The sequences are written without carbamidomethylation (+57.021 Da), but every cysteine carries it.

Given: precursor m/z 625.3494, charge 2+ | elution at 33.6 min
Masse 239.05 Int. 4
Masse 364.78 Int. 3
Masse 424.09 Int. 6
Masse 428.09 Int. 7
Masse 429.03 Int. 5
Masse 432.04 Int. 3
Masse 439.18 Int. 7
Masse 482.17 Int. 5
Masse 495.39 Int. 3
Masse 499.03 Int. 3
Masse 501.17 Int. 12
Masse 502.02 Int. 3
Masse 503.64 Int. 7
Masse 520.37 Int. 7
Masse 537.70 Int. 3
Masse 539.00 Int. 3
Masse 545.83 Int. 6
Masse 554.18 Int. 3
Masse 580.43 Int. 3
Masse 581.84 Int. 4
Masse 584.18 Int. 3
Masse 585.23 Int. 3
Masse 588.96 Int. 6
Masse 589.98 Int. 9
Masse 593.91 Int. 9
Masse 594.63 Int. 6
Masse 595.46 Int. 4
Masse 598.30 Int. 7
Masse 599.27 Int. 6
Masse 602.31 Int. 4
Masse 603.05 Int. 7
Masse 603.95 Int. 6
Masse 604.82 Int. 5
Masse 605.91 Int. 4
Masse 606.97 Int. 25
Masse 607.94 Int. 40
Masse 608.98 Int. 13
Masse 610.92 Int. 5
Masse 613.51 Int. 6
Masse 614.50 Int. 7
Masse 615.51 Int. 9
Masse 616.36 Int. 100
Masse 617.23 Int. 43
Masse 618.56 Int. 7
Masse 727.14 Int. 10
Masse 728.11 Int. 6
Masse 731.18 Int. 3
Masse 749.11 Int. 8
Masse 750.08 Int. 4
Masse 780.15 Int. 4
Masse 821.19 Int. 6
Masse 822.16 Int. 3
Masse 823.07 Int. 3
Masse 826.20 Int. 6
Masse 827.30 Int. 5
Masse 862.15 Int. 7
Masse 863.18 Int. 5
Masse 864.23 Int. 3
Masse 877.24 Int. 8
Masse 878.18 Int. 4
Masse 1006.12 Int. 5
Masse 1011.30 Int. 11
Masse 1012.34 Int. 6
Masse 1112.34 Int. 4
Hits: {"HTGQPLDIIQK": "fairly confident"}
Modified residues: none
Monoisotopic mass: 1248.6826 Da
Explained intensity: 14%
Cleavages seen: 5 of 10
Neutral mass: 1248.684 Da
Residues the ladder does not order: G3-Q4, P5-D7, I9-K11
Assigned peaks:
Masse 239.05 Int. 4 (b2)
Masse 364.78 Int. 3 (?)
Masse 424.09 Int. 6 (b4)
Masse 428.09 Int. 7 (?)
Masse 429.03 Int. 5 (?)
Masse 432.04 Int. 3 (?)
Masse 439.18 Int. 7 (?)
Masse 482.17 Int. 5 (?)
Masse 495.39 Int. 3 (?)
Masse 499.03 Int. 3 (?)
Masse 501.17 Int. 12 (y4)
Masse 502.02 Int. 3 (y4 iso1)
Masse 503.64 Int. 7 (?)
Masse 520.37 Int. 7 (?)
Masse 537.70 Int. 3 (?)
Masse 539.00 Int. 3 (?)
Masse 545.83 Int. 6 (?)
Masse 554.18 Int. 3 (?)
Masse 580.43 Int. 3 (?)
Masse 581.84 Int. 4 (?)
Masse 584.18 Int. 3 (?)
Masse 585.23 Int. 3 (?)
Masse 588.96 Int. 6 (?)
Masse 589.98 Int. 9 (?)
Masse 593.91 Int. 9 (?)
Masse 594.63 Int. 6 (?)
Masse 595.46 Int. 4 (?)
Masse 598.30 Int. 7 (?)
Masse 599.27 Int. 6 (?)
Masse 602.31 Int. 4 (?)
Masse 603.05 Int. 7 (?)
Masse 603.95 Int. 6 (?)
Masse 604.82 Int. 5 (?)
Masse 605.91 Int. 4 (?)
Masse 606.97 Int. 25 (?)
Masse 607.94 Int. 40 (?)
Masse 608.98 Int. 13 (?)
Masse 610.92 Int. 5 (?)
Masse 613.51 Int. 6 (?)
Masse 614.50 Int. 7 (?)
Masse 615.51 Int. 9 (?)
Masse 616.36 Int. 100 (?)
Masse 617.23 Int. 43 (?)
Masse 618.56 Int. 7 (?)
Masse 727.14 Int. 10 (?)
Masse 728.11 Int. 6 (?)
Masse 731.18 Int. 3 (b7-18)
Masse 749.11 Int. 8 (b7)
Masse 750.08 Int. 4 (b7 iso1)
Masse 780.15 Int. 4 (?)
Masse 821.19 Int. 6 (?)
Masse 822.16 Int. 3 (?)
Masse 823.07 Int. 3 (?)
Masse 826.20 Int. 6 (y7)
Masse 827.30 Int. 5 (?)
Masse 862.15 Int. 7 (b8)
Masse 863.18 Int. 5 (?)
Masse 864.23 Int. 3 (?)
Masse 877.24 Int. 8 (?)
Masse 878.18 Int. 4 (?)
Masse 1006.12 Int. 5 (?)
Masse 1011.30 Int. 11 (y9)
Masse 1012.34 Int. 6 (y9 iso1)
Masse 1112.34 Int. 4 (y10)

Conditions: The peptides result from digestion with trypsin. Fragmentation = CID. Fragment masses are of low resolution, good to about 0.5 m/z.